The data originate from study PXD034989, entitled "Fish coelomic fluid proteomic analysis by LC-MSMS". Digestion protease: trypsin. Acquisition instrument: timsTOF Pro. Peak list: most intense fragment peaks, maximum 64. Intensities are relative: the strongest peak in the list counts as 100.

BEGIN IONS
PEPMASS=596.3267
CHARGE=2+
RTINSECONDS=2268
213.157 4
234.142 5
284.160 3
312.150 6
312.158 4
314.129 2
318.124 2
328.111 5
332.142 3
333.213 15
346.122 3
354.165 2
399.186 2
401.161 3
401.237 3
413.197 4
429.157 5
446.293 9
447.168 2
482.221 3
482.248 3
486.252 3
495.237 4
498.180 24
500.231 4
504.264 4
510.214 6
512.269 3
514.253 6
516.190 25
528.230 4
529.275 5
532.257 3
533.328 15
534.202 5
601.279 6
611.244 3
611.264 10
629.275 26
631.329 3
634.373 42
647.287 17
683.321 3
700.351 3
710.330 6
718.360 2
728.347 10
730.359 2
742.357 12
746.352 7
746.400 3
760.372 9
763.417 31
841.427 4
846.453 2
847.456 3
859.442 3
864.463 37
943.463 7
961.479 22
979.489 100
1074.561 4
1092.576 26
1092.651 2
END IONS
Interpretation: VLDTETSLVSK
How sure: secure, 99%
Elemental formula: C51H90N12O20; Calculated monoisotopic mass: 1190.6394 Da; Error: -0.5 ppm; Bonds covered: 9 of 10
Marked peaks: 213.157 = b2, 234.142 = y2, 328.111 = internal DTE-H2O, 332.142 = internal TET, 333.213 = y3, 346.122 = internal DTE, 401.237 = internal TSLV, 446.293 = y4, 447.168 = internal DTET, 533.328 = y5, 634.373 = y6, 718.360 = a7, 728.347 = b7-H2O, 746.352 = b7, 746.400 = y7-NH3, 763.417 = y7, 841.427 = b8-H2O, 846.453 = y8-H2O, 859.442 = b8, 864.463 = y8, 961.479 = y9-H2O, 979.489 = y9, 1074.561 = y10-H2O, 1092.576 = y10